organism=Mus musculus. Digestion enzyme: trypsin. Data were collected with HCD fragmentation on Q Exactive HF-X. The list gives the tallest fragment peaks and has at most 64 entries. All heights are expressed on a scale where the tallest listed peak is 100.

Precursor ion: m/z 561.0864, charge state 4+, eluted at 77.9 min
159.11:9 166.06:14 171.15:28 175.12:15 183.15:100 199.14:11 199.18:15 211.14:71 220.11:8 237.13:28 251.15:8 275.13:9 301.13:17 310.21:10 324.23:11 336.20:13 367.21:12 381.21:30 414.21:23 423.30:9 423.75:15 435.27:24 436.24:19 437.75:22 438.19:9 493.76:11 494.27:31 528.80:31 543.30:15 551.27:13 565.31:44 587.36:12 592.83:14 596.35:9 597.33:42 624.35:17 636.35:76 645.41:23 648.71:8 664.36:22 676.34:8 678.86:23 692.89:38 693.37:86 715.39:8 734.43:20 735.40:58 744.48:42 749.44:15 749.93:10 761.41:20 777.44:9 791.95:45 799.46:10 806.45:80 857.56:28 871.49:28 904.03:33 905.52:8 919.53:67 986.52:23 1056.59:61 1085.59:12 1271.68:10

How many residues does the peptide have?
Residue count: 20.

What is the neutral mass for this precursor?
2240.316 Da, i.e. (m/z − 1.00728) × 4.

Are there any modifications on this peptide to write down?
No reportable modification.

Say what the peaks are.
{"159.11": "y3 2+", "171.15": "a2", "199.14": "b2", "310.21": "int(PLV)", "336.20": "int(VVH)", "423.30": "int(PLVL)", "435.27": "b4", "436.24": "y7 2+", "493.76": "y8 2+", "543.30": "y9 2+", "587.36": "y5", "592.83": "y10 2+", "636.35": "y11 2+", "645.41": "b6", "648.71": "y17 3+", "692.89": "y12 2+", "734.43": "y6", "744.48": "b7", "749.44": "y13 2+", "857.56": "b8", "871.49": "y7", "904.03": "y16 2+", "986.52": "y8", "1085.59": "y9", "1271.68": "y11"}

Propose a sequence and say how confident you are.
VVVHPLVLLSVVDHFNRIGK (confident, 99%)

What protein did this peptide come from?
26S proteasome non-ATPase regulatory subunit 7 (Psmd7, P26516), residues 9 to 28.

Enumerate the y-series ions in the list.
y3, y5, y6, y7, y8, y9, y10, y11, y12, y13, y16 and y17.

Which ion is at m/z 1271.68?
m/z 1271.68 corresponds to y11, i.e. the last 11 residues (SVVDHFNRIGK), charge 1+.

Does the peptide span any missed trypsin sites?
No cut occurred after R17, so the count is 1.